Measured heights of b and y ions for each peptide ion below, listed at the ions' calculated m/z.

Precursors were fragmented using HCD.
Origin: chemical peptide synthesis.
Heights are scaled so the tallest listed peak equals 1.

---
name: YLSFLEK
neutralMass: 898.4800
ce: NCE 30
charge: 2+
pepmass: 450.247
masses: [147.113,276.155,277.155,364.187,368.716,389.239,511.255,536.308,623.340,624.339,736.424]
heights: [0.10,0.20,0.13,0.01,0.01,0.18,0.01,0.09,1.00,0.18,0.32]
ann: ["y1","y2","b2","b3","y6++","y3","b4","y4","y5","b5","y6"]

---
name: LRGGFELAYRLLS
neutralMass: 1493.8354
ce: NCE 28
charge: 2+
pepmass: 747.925
masses: [219.134,270.192,488.319,504.269,582.320,638.862,651.382,660.346,695.404,722.420,773.430,835.504,844.468,1007.531,1163.632,1225.658]
heights: [0.07,0.28,0.03,0.06,0.40,0.17,0.07,0.24,1.00,0.09,0.08,0.22,0.10,0.07,0.04,0.32]
ann: ["y2","b2","y4","b9++","b10++","b11++","y5","b6","b12++","y6","b7","y7","b8","b9","b10","y11"]

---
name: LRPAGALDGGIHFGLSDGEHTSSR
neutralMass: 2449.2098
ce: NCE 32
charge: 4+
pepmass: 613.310
masses: [175.119,262.151,270.192,283.674,294.148,340.216,349.183,358.670,387.180,397.730,426.240,438.282,444.694,450.231,454.751,477.220,488.210,495.304,514.915,533.922,544.752,552.929,566.341,573.263,579.823,587.290,591.271,628.966,646.797,653.357,667.669,679.425,681.867,695.331,701.352,715.326,716.332,727.682,738.410,773.354,781.926,794.452,800.379,828.890,839.439,851.473,867.950,886.403,888.381,908.495,932.471,942.945,975.413,1006.975,1021.579,1042.493,1088.497,1145.518,1158.638,1292.587]
heights: [0.12,0.05,0.28,0.04,0.76,0.02,0.36,0.04,0.86,0.04,0.07,0.02,0.08,1.00,0.07,0.79,0.23,0.06,0.03,0.05,0.10,0.64,0.46,0.56,0.60,0.48,0.07,0.02,0.71,0.21,0.17,0.11,0.23,0.03,0.02,0.49,0.16,0.20,0.20,0.22,0.03,0.77,0.03,0.09,0.46,0.06,0.18,0.13,0.13,0.50,0.42,0.03,0.19,0.05,0.65,0.06,0.02,0.14,0.08,0.07]
ann: ["y1","y2","b2","b6++","y5++","b7++","y3","y6++","y7++","b8++","b9++","b4","y8++","y4","b10++","y13+++","y9++","b5","y14+++","y15+++","y10++","y16+++","b6","y11++","b12++","y5","y17+++","y18+++","y12++","b13++","b20+++","b7","b14++","y21+++","b21+++","y13++","y6","y22+++","b15++","y7","b16++","b8","y15++","y16++","b17++","b9","b18++","y17++","y8","b10","b19++","y18++","y9","y20++","b11","y21++","y10","y11","b12","y12"]

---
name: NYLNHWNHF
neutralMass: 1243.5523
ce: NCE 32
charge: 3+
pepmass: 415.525
masses: [166.086,303.145,370.667,427.688,484.230,603.267]
heights: [1.00,0.48,0.34,0.51,0.17,0.28]
ann: ["y1","y2","y5++","y6++","y7++","y4"]

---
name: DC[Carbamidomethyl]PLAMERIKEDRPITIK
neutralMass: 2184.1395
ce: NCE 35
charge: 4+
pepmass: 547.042
masses: [147.113,260.197,276.065,361.245,364.245,373.118,421.758,456.949,486.280,499.963,543.643,550.327,567.322,571.381,605.017,637.368,680.352,684.920,749.441,814.961,850.480,907.022,971.552]
heights: [0.35,0.07,0.38,0.02,0.07,0.01,0.13,0.01,0.01,0.01,0.03,0.01,0.17,0.02,0.14,1.00,0.01,0.02,0.02,0.06,0.34,0.19,0.01]
ann: ["y1","y2","b2","y3","y6++","b3","y7++","y11+++","y8++","y12+++","y13+++","y9++","y14+++","y5","y15+++","y16+++","b17+++","y11++","y12++","y13++","y14++","y15++","y8"]

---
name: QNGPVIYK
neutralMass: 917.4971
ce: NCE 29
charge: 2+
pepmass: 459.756
masses: [147.113,243.109,310.176,338.705,423.260,522.329,619.381,676.403,790.446]
heights: [1.00,0.06,0.87,0.02,0.53,0.17,0.19,0.39,0.16]
ann: ["y1","b2","y2","y6++","y3","y4","y5","y6","y7"]